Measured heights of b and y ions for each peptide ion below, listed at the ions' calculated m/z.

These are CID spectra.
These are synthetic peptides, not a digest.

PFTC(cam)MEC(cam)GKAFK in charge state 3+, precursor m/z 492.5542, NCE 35
147.113|3.0 y1,
245.128|11.0 b2,
275.671|1.0 y5++,
294.181|3.0 y2,
346.176|7.0 b3,
355.686|14.0 y6++,
365.218|5.0 y3,
420.208|2.0 y7++,
485.728|6.0 y8++,
506.207|9.0 b4,
550.335|8.0 y5,
556.222|2.0 b9++,
565.743|18.0 y9++,
591.741|4.0 b10++,
616.267|100.0 y10++,
637.247|8.0 b5,
665.275|15.0 b11++,
689.801|79.0 y11++,
710.365|13.0 y6,
766.290|7.0 b6,
839.408|5.0 y7,
926.320|2.0 b7,
970.448|4.0 y8

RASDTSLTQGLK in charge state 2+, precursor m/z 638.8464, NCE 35
228.146|1.0 b2,
260.197|6.0 y2,
315.178|4.0 b3,
317.218|22.0 y3,
416.712|11.0 b8++,
430.204|99.0 b4,
445.277|9.0 y4,
480.741|1.0 b9++,
509.252|51.0 b10++,
531.252|8.0 b5,
546.325|21.0 y5,
565.794|2.0 b11++,
618.284|14.0 b6,
659.409|5.0 y6,
731.368|39.0 b7,
746.441|6.0 y7,
832.416|28.0 b8,
847.488|100.0 y8,
960.474|35.0 b9,
962.515|4.0 y9,
1017.496|64.0 b10,
1049.547|4.0 y10,
1120.584|9.0 y11,
1130.580|59.0 b11

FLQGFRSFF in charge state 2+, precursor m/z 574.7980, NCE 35
166.086|3.0 y1,
261.160|29.0 b2,
278.648|2.0 y4++,
313.155|5.0 y2,
352.182|2.0 y5++,
375.208|4.0 b6++,
389.218|19.0 b3,
400.187|7.0 y3,
418.724|10.0 b7++,
444.722|52.0 y7++,
446.240|12.0 b4,
492.259|37.0 b8++,
501.264|60.0 y8++,
556.288|78.0 y4,
593.308|7.0 b5,
703.356|17.0 y5,
749.409|11.0 b6,
760.378|94.0 y6,
836.441|12.0 b7,
888.436|100.0 y7,
983.510|19.0 b8,
1001.520|15.0 y8

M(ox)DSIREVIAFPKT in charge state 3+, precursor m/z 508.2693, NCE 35
246.644|3.2 y4++,
248.160|4.8 y2,
263.070|12.9 b2,
282.163|3.2 y5++,
310.147|3.2 b5++,
338.705|16.1 y6++,
345.213|35.5 y3,
350.102|3.2 b3,
374.668|17.7 b6++,
388.239|1.6 y7++,
424.203|100.0 b7++,
463.186|8.1 b4,
480.745|80.7 b8++,
492.282|41.9 y4,
516.263|22.6 b9++,
530.811|8.1 y9++,
563.319|95.2 y5,
587.353|21.0 y10++,
589.797|16.1 b10++,
619.287|4.8 b5,
630.869|61.3 y11++,
638.324|4.8 b11++,
676.403|62.9 y6,
688.383|14.5 y12++,
702.371|14.5 b12++,
748.329|14.5 b6,
775.471|1.6 y7,
847.398|38.7 b7,
960.482|4.8 b8,
1031.519|8.1 b9,
1178.587|4.8 b10

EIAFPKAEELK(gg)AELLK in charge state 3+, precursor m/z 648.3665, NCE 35
243.134|3.0 b2,
260.197|5.0 y2,
314.171|2.0 b3,
373.281|6.0 y3,
408.253|5.0 y6++,
461.239|1.0 b4,
464.795|7.0 y7++,
502.324|5.0 y4,
529.316|5.0 y8++,
558.292|3.0 b5,
564.800|2.0 b10++,
573.361|15.0 y5,
593.838|3.0 y9++,
629.356|10.0 y10++,
686.387|2.0 b6,
693.404|4.0 y11++,
741.930|100.0 y12++,
785.909|1.0 b13++,
815.499|19.0 y6,
842.451|5.0 b14++,
850.983|40.0 y14++,
886.467|2.0 b8,
898.993|2.0 b15++,
907.525|2.0 y15++,
928.583|1.0 y7,
1128.594|2.0 b10

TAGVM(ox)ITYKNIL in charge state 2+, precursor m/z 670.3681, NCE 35
245.186|2.0 y2,
329.182|2.0 b4,
359.229|1.0 y3,
476.217|2.0 b5,
487.324|6.0 y4,
491.257|4.0 b9++,
506.281|2.0 y8++,
548.279|28.0 b10++,
555.815|7.0 y9++,
584.326|6.0 y10++,
589.301|9.0 b6,
604.821|100.0 b11++,
619.844|6.0 y11++,
650.387|6.0 y5,
690.349|3.0 b7,
751.435|7.0 y6,
853.412|5.0 b8,
864.519|4.0 y7,
981.507|9.0 b9,
1011.554|7.0 y8,
1095.550|13.0 b10,
1110.623|1.0 y9,
1167.644|2.0 y10,
1208.634|1.0 b11

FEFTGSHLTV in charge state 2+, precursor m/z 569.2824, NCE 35
219.134|7.0 y2,
277.118|59.0 b2,
332.218|1.0 y3,
403.677|1.0 b7++,
424.187|23.0 b3,
431.227|6.0 y8++,
460.219|4.0 b8++,
469.277|5.0 y4,
510.743|88.0 b9++,
525.234|13.0 b4,
556.309|5.0 y5,
582.256|1.0 b5,
613.330|27.0 y6,
669.288|2.0 b6,
714.378|35.0 y7,
806.347|4.0 b7,
861.446|100.0 y8,
919.431|17.0 b8,
990.489|3.0 y9,
1020.479|15.0 b9

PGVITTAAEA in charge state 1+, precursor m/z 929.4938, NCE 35
367.234|10.0 b4,
468.282|9.0 b5,
563.267|7.0 y6,
569.329|10.0 b6,
640.366|23.0 b7,
676.351|4.0 y7,
711.404|36.0 b8,
840.446|100.0 b9

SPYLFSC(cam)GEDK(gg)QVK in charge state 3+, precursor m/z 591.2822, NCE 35
185.092|5.0 b2,
246.181|3.0 y2,
308.692|5.0 y4++,
348.155|16.0 b3,
366.206|3.0 y5++,
374.240|5.0 y3,
430.727|1.0 y6++,
459.238|6.0 y7++,
461.239|14.0 b4,
539.253|12.0 y8++,
582.769|34.0 y9++,
608.308|7.0 b5,
616.378|9.0 y4,
656.304|85.0 y10++,
695.340|2.0 b6,
712.846|33.0 y11++,
731.405|13.0 y5,
763.833|2.0 b12++,
794.377|100.0 y12++,
813.367|6.0 b13++,
842.904|4.0 y13++,
855.371|1.0 b7,
860.447|2.0 y6,
912.392|2.0 b8,
917.469|8.0 y7,
1041.435|2.0 b9,
1077.499|1.0 y8,
1156.462|2.0 b10,
1164.531|2.0 y9,
1311.600|1.0 y10

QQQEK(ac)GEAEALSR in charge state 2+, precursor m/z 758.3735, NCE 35
257.124|3.0 b2,
262.151|15.0 y2,
375.235|14.0 y3,
385.183|1.0 b3,
446.272|32.0 y4,
514.226|7.0 b4,
566.286|1.0 y10++,
575.315|22.0 y5,
630.315|9.0 y11++,
646.352|39.0 y6,
684.331|6.0 b5,
694.344|3.0 y12++,
741.353|7.0 b6,
775.394|12.0 y7,
832.416|100.0 y8,
870.395|5.0 b7,
941.432|3.0 b8,
1002.521|36.0 y9,
1070.475|6.0 b9,
1131.564|19.0 y10,
1141.512|4.0 b10,
1254.596|6.0 b11,
1259.623|15.0 y11,
1341.628|2.0 b12

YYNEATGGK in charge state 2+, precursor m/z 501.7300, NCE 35
261.156|4.0 y3,
327.134|20.0 b2,
362.203|6.0 y4,
420.198|2.0 y8++,
433.241|11.0 y5,
441.177|5.0 b3,
562.283|13.0 y6,
570.219|4.0 b4,
641.257|3.0 b5,
676.326|100.0 y7,
742.304|1.0 b6,
839.389|11.0 y8

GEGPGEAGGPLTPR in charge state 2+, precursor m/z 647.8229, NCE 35
272.172|29.0 y2,
341.146|6.0 b4,
373.219|18.0 y3,
398.167|2.0 b5,
477.754|1.0 y10++,
526.280|45.0 y11++,
527.210|12.0 b6,
554.791|100.0 y12++,
583.356|15.0 y5,
598.247|13.0 b7,
619.312|4.0 y13++,
640.378|16.0 y6,
697.399|47.0 y7,
712.290|6.0 b9,
768.436|54.0 y8,
897.479|5.0 y9,
922.427|13.0 b11,
954.500|3.0 y10,
1023.474|28.0 b12,
1051.553|2.0 y11,
1108.575|1.0 y12

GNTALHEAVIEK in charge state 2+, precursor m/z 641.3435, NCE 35
273.119|7.0 b3,
276.155|14.0 y2,
297.653|6.0 b6++,
344.156|8.0 b4,
389.239|20.0 y3,
397.693|3.0 b8++,
413.227|17.0 y7++,
447.227|5.0 b9++,
457.241|8.0 b5,
469.769|10.0 y8++,
488.308|11.0 y4,
503.769|6.0 b10++,
505.287|20.0 y9++,
555.811|33.0 y10++,
559.345|23.0 y5,
568.291|6.0 b11++,
594.299|57.0 b6,
688.388|64.0 y6,
723.342|18.0 b7,
794.379|16.0 b8,
825.446|100.0 y7,
893.448|35.0 b9,
938.531|51.0 y8,
1006.532|36.0 b10,
1009.568|18.0 y9,
1110.615|8.0 y10,
1135.574|25.0 b11